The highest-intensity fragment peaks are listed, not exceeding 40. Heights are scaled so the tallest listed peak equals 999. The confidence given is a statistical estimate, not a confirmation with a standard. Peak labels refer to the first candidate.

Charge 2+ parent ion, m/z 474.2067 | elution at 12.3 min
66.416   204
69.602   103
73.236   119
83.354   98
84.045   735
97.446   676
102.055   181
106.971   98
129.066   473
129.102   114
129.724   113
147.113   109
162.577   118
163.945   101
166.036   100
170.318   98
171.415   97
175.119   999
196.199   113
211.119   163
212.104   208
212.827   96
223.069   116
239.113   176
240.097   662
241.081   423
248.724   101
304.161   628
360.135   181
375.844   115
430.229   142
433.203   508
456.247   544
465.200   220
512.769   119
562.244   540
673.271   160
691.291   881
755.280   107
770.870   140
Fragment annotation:
175.119: y1+
304.161: y2+
433.203: y3+
562.244: y4+
691.291: y5+
673.271: y5-H2O+
239.113: b2-H2O+
240.097: b2-NH3+
755.280: b6-H2O+
465.200: precursor-H2O++
84.045: immonium E-H2O
102.055: immonium E
Peptide call: QQEEEER [99%]
Modifications: none; Calculated mass: 946.3992 Da; Explained intensity: 53%; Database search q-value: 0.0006; Residues the ladder does not order: none

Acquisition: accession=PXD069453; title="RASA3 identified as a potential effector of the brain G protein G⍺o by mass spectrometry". Organism: Mus musculus. Sample details: material: whole brain lysate immunoprecipitate; treatment: anti-Gαo IP, GTPγS; dose: 100 µM nucleotide; extract: gel plug in-gel tryptic digest. Cleavage enzyme: trypsin. Instrument used: Q Exactive Plus. Fragmentation used: HCD.